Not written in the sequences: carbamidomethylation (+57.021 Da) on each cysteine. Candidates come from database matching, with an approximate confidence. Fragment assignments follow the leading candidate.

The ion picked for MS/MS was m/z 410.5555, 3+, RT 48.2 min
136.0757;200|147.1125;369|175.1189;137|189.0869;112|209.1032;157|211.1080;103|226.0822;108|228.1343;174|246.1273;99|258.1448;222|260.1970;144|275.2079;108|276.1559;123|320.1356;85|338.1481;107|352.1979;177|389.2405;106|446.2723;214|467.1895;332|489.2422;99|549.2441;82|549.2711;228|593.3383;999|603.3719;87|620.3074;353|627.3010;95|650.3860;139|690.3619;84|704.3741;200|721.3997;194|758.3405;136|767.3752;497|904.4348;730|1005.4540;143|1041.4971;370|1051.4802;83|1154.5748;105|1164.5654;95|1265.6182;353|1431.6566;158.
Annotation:
ion	m/z
y1 +K	147.11
y2 +K	275.21
y5 +DFL	650.39
b2 +HA	209.10
b3 +E	338.15
b4 +E	467.19
b3-H2O	320.14
Possible peptides:
1. HAEEIDFLKK, 99%
Molecular formula: C56H88N14O17
Calculated mass: 1228.6452 Da
Mass error: -0.4 ppm
Protein match: Uncharacterized protein (g.15288, A0A1B6F5H4)
Location: 82-91
Order not fixed by the main ion series: H1-A2, D6-L8
Likely interfering peptide: INQQLHHFACLEK, charge 4, m/z 410.21; its peaks: b2 228.13, y2 276.16, y3 389.24, y4 549.27, y5 620.31, y6 767.38, y7 904.43, y8 1041.50, y9 1154.57

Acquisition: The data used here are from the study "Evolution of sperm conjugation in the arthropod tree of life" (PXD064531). Conditions of this sample: organism: Cuerna striata; material: spermatostyles (pooled from several males); extract: SDS-PAGE gel slice, in-gel tryptic digest; fraction: gel slice 3. The proteins had been digested by trypsin. Acquisition was done on Orbitrap Fusion Lumos.